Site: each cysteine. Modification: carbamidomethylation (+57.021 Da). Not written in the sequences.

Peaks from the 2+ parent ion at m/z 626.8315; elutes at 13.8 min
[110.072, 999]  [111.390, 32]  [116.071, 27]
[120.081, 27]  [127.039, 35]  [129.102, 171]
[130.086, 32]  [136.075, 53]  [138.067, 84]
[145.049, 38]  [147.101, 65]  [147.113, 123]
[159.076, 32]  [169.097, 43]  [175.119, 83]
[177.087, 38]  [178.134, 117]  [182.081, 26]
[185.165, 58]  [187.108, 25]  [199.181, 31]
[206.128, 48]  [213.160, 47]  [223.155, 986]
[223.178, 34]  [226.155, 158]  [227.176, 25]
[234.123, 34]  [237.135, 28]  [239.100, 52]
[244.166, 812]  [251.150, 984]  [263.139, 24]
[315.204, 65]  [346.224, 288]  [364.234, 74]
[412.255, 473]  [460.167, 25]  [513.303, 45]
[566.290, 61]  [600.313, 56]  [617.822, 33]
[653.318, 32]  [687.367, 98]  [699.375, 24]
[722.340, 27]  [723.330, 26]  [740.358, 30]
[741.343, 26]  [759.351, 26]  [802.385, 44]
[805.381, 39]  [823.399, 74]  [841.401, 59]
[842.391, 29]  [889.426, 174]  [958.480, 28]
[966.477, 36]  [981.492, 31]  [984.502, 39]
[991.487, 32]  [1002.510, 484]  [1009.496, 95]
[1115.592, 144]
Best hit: HLLSDSSTPAPK - 0.99
Modifications: none; Formula: C54H89N15O19; Monoisotopic mass: 1251.6459 Da; Intensity explained: 82%; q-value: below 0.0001; Protein match: Uncharacterized protein (CHLRE_04g216000v5, A0A2K3DTQ6); Location: 558-569; Species: Chlamydomonas reinhardtii; Precursor neutral mass: 1251.648 Da; Order taken from the database: S4-D5
Annotation:
imm H 110.072
y1-H2O 129.102
y1-NH3 130.086
y1 147.113
int. PA 169.097
int. LL-CO 199.181
a2 223.155
y2-H2O 226.155
int. LL 227.176
y2 244.166
b2 251.150
y3 315.204
b3-H2O 346.224
b3 364.234
y4 412.255
y5 513.303
b5 566.290
precursor-H2O 2+ 617.822
y7 687.367
b7-H2O 722.340
b7 740.358
b8-H2O 823.399
b8 841.401
y9 889.426
y10-H2O 984.502
b10-H2O 991.487
y10 1002.510
b10 1009.496
y11 1115.592

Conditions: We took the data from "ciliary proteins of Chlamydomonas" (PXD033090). Sample source (organism): Chlamydomonas reinhardtii. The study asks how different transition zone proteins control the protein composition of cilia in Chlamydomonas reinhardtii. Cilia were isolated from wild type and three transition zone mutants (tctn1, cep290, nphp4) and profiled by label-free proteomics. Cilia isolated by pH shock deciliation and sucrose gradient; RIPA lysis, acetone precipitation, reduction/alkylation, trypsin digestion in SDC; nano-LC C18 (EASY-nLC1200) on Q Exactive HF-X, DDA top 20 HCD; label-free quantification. Conditions of this sample: strain: 21gr (CC-1690, mt+); genotype: wild type; material: cilia. The enzyme used for digestion was trypsin. Fragmentation technique: HCD.